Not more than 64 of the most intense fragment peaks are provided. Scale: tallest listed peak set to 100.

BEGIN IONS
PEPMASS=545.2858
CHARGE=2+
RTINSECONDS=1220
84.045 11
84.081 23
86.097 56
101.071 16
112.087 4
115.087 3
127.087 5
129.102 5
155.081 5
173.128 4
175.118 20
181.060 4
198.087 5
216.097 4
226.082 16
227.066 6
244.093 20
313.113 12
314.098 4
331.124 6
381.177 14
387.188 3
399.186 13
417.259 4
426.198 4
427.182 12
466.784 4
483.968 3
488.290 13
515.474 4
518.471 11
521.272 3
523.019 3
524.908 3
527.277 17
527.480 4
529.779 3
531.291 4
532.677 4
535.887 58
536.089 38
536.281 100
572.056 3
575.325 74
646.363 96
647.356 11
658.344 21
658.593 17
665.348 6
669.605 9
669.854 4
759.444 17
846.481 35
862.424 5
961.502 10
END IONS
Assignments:
* 84.045 = immonium Q-NH3
* 86.097 = immonium L/I
* 101.071 = a1
* 112.087 = immonium R-NH3
* 175.118 = y1
* 216.097 = a2
* 226.082 = b2-H2O
* 227.066 = b2-NH3
* 244.093 = b2
* 313.113 = b3-H2O
* 314.098 = b3-NH3
* 331.124 = b3
* 387.188 = internal DSLA
* 417.259 = y2
* 426.198 = b4-H2O
* 427.182 = b4-NH3
* 488.290 = y3
* 536.281 = prec-H2O++
* 575.325 = y4
* 646.363 = y5
* 759.444 = y6
* 846.481 = y7
* 961.502 = y8
Peptide: QDSLASAK[GG]R
Confidence in the match: 99%
Other candidates: none close
Modifications: a diglycine remnant of ubiquitin on K8
Calculated mass: 1088.5574 Da
Precursor mass error: -0.4 ppm
Share of listed intensity explained: 63%
Bonds covered: 8 of 8
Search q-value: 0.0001

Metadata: Organism(s): Mus musculus. Recorded for this sample: material: macrophages; treatment: interleukin-4; extract: K-ε-GG ubiquitin remnant peptide enrichment. The proteins were cleaved with trypsin. Data were collected with HCD fragmentation on Q Exactive.